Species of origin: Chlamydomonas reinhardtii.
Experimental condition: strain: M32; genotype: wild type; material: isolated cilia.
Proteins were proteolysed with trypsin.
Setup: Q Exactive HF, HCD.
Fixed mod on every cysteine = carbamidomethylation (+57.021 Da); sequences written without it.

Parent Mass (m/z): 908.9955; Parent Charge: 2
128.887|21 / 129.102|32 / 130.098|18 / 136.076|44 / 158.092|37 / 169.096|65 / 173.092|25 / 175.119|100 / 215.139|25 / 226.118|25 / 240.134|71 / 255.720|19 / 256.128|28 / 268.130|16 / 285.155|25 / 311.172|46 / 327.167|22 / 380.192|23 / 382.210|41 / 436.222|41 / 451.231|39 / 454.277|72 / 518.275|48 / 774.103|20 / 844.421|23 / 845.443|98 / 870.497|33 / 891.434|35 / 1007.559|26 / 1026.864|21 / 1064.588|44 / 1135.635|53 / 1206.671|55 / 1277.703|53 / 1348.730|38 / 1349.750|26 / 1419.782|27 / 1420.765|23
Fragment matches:
- 175.12: y1
- 1007.56: y9
- 1064.59: y10
- 1135.64: y11
- 1206.67: y12
- 1277.70: y13
- 1348.73: y14
- 1419.78: y15
- 256.13: b3
- 327.17: b4
- 158.09: y1-NH3
- 380.19: b5-H2O
- 451.23: b6-H2O
- 240.13: int PAA
- 285.16: int AAAA
- 311.17: int PAAA
- 382.21: int PAAAA
Best hit: ASPAAAAAAAGHGAVVQLQR
Posterior probability: 0.99
Error: +3.3 ppm
Bonds covered: 10 of 19
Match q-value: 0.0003
Protein match: 5-methyltetrahydropteroyltriglutamate--homocysteine S-methyltransferase (CHLRE_03g180750v5, A8JH37)
Position in protein: 388-407
Taxon: Chlamydomonas reinhardtii
Precursor neutral mass: 1815.976 Da
Order not shown by the fragments: A1-P3, H12-Q19